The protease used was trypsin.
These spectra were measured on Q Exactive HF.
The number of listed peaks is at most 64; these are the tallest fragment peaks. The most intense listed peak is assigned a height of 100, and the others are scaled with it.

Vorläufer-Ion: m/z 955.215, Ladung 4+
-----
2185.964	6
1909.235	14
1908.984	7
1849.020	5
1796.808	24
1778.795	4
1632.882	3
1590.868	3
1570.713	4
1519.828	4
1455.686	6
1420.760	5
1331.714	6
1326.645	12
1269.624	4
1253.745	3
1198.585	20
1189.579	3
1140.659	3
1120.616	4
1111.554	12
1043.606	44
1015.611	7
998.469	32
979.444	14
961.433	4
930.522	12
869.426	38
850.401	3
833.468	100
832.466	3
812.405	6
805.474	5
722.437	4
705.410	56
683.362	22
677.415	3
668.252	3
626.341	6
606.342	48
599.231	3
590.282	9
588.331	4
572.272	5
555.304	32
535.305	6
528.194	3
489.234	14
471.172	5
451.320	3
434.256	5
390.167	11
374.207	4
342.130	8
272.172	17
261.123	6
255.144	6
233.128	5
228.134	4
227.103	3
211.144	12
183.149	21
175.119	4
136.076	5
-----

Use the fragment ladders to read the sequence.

The precursor appears at m/z 955.215 with charge 4+; its neutral mass is 3816.831 Da.

y ions: C-terminus first, starting mass water plus a proton (19.018):
y1 175.119: +156.101 = R
y2 272.172: +97.053 = P
y4 555.304: +283.132 = a gap that could be P + W
y5 626.341: +71.037 = A
y6 683.362: +57.021 = G
y7 812.405: +129.043 = E
y8 869.426: +57.021 = G
y9 998.469: +129.043 = E
y10 1111.554: +113.085 = L/I
y11 1198.585: +87.031 = S
y12 1269.624: +71.039 = A
y13 1326.645: +57.021 = G
y14 1455.686: +129.041 = E
y15 1570.713: +115.027 = D
y17 1796.808: +226.095 = a gap that could be E + P
y? 2185.964: +389.156 = a gap, not read here
Gap from the last y ion to MH+: 1631.87 = a gap, not read here

The b ions, taken from the N-terminus, build up from a proton (1.007):
b1 434.256: +433.249 = E with the terminal +304.21
b2 535.305: +101.049 = T
b3 606.342: +71.037 = A
b4 705.410: +99.068 = V
b5 833.468: +128.058 = Q
b6 930.522: +97.054 = P
b7 1043.606: +113.084 = L/I
b8 1140.659: +97.053 = P
b9 1253.745: +113.086 = L/I
b? 1632.882: +379.137 = a gap, not read here

So far the sequence reads [+304.2071]-ETAVQPLPL(379.137 Da)(389.156 Da)(226.095 Da)DEGASLEGEGA(283.132 Da)PR, with masses in place of the unread parts. I and L are not distinguished.

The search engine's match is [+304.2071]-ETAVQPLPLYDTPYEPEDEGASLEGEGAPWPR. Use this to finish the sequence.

YDT weighs 379.138, for the gap of 379.137.
PYE weighs 389.159, for the gap of 389.156.
PE weighs 226.095, for the gap of 226.095.
PW weighs 283.132, for the gap of 283.132.
Calculated mass 3816.833 Da; observed 3816.831 Da.

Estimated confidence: 99%
Annotation:
175.119  y1
272.172  y2
555.304  y4
626.341  y5
683.362  y6
812.405  y7
869.426  y8
998.469  y9
1111.554  y10
1198.585  y11
1269.624  y12
1326.645  y13
1455.686  y14
1570.713  y15
1796.808  y17
2185.964  y20
434.256  b1
535.305  b2
606.342  b3
705.410  b4
833.468  b5
930.522  b6
1043.606  b7
1140.659  b8
1253.745  b9
1632.882  b12
255.144  y2-NH3
1778.795  y17-H2O
588.331  b3-H2O
677.415  a4
805.474  a5
1015.611  a7
183.149  internal-PL-CO
211.144  internal-PL
227.103  internal-EP
228.134  internal-VQ
233.128  internal-PY-CO
261.123  internal-PY
342.130  internal-PED
374.207  internal-PLY
390.167  internal-PYE
471.172  internal-EPED
489.234  internal-PLYD
528.194  internal-PEDEG
590.282  internal-PLYDT
599.231  internal-PEDEGA
136.076  Y immonium